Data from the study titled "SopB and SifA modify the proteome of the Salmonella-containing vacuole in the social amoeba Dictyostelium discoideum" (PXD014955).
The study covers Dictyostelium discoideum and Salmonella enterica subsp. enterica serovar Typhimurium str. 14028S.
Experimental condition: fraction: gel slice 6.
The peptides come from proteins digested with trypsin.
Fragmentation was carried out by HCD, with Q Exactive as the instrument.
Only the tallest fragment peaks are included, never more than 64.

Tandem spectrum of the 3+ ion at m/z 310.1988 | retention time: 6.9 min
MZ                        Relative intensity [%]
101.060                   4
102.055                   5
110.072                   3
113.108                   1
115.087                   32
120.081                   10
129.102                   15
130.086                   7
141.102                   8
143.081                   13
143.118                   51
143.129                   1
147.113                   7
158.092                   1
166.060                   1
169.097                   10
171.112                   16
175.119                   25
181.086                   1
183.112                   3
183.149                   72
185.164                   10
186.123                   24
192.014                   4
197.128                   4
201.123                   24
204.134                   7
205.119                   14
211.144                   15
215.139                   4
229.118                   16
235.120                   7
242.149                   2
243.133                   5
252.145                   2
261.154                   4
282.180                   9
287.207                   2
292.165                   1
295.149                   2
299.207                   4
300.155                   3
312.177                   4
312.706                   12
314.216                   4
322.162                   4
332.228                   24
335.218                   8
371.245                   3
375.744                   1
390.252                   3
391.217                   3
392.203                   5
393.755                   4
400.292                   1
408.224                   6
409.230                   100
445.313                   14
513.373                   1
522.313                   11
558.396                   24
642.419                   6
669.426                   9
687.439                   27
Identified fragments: 147.113 -> y1 +K, 332.228 -> y2 +K[+57.0215], 445.313 -> y3 +L, 558.396 -> y4 +L, 687.439 -> y5 +E, 393.755 -> y6 2+ +V, 143.081 -> b2 +AA, 242.149 -> b3 +V, 129.102 -> y1-H2O, 130.086 -> y1-NH3, 314.216 -> y2-H2O, 669.426 -> y5-H2O, 335.218 -> y5-H2O 2+, 115.087 -> a2, 300.155 -> int AVE, 102.055 -> E immonium
Peptide call: AAVELLK[+57.0215]K
Conf.: 75%
Observed mass: 927.575 Da